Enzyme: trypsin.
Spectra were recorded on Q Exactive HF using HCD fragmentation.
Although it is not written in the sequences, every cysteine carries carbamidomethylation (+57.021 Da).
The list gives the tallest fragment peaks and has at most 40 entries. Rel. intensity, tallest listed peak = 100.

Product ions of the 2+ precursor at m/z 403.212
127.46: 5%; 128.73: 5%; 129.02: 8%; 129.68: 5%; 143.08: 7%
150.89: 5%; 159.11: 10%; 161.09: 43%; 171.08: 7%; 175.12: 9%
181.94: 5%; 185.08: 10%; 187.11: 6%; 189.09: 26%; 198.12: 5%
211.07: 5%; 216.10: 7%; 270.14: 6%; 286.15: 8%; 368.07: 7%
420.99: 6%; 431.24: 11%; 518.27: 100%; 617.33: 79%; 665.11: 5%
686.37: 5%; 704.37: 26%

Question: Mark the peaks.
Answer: 175.12 y1 +R; 431.24 y3 +QQ; 518.27 y4 +S; 617.33 y5 +V; 704.37 y6 +S; 189.09 b2 +TS; 286.15 y2-NH3; 171.08 b2-H2O; 270.14 b3-H2O; 161.09 a2; 159.11 internal SV-CO; 187.11 internal SV; 216.10 internal SQ

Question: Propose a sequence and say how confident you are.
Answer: {"TSVSQQR": "confident, 99%"}

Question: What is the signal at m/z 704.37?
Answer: The signal at m/z 704.37 is annotated y6: the last 6 residues (SVSQQR), charge 1+.

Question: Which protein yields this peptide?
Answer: Lysyl oxidase homolog 1 (LOXL1, Q08397), residues 144 to 150.

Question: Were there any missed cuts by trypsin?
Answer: No, none.